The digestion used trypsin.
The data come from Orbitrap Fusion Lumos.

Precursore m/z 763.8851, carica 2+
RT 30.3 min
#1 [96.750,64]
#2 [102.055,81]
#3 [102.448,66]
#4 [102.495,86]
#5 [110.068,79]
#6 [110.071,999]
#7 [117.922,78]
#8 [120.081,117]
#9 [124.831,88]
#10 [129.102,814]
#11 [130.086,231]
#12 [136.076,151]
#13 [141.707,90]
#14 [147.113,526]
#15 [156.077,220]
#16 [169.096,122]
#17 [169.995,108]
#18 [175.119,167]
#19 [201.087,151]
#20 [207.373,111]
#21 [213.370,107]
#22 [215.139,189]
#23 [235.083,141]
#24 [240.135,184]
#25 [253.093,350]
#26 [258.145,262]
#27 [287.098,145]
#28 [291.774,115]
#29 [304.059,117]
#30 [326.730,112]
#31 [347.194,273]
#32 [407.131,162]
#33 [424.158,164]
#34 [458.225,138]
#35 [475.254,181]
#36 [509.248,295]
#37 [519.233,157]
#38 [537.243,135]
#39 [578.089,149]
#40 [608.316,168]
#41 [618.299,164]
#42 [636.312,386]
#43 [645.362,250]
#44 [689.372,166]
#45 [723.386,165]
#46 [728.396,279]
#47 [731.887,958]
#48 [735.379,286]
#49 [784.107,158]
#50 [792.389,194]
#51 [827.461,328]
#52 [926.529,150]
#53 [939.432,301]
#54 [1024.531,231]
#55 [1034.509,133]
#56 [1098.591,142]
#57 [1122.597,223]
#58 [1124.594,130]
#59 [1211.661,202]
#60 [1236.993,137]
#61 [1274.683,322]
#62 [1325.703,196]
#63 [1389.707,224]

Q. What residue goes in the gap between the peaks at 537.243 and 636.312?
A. The spacing of 99.069 matches valine (V), whose residue mass is 99.068.

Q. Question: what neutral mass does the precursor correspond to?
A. Taking the proton mass 1.00728 off the m/z and then multiplying by 2 gives 1525.756 Da.

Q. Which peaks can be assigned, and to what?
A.
m/z 147.11: y1
m/z 347.19: y3
m/z 475.25: y4
m/z 645.36: y6
m/z 792.39: y7
m/z 1274.68: y12
m/z 1389.71: y13
m/z 253.09: b2
m/z 424.16: b4
m/z 537.24: b5
m/z 636.31: b6
m/z 735.38: b7
m/z 939.43: b9
m/z 129.10: y1-H2O
m/z 130.09: y1-NH3
m/z 258.15: y2-H2O
m/z 458.23: y4-NH3
m/z 728.40: y7-CH4SO
m/z 827.46: y8-CH4SO
m/z 926.53: y9-CH4SO
m/z 1325.70: y13-CH4SO
m/z 235.08: b2-H2O
m/z 407.13: b4-NH3
m/z 519.23: b5-H2O
m/z 618.30: b6-H2O
m/z 1034.51: b10-H2O
m/z 509.25: a5
m/z 608.32: a6
m/z 731.89: parent-CH4SO(2+)
m/z 201.09: internal-AE
m/z 287.10: internal-N(deam)GN
m/z 102.06: imm E
m/z 110.07: imm H

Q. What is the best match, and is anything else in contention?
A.
#1 HN(deam)GNIVVM(ox)GLQAEK | almost certain, 99%

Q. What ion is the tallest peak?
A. The ion observed at m/z 110.071 is imm H. It represents the immonium ion of histidine.

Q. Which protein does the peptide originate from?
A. Internalin-like protein (PI172_0305, A0AAD1BGH2), residues 585 to 598; it is shared, with other genes numbering 3.

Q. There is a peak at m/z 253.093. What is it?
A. The signal at m/z 253.093 corresponds to b2, namely the first 2 residues (HN), charge 1+.

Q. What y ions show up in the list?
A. y1, y3, y4, y6, y7, y12 and y13.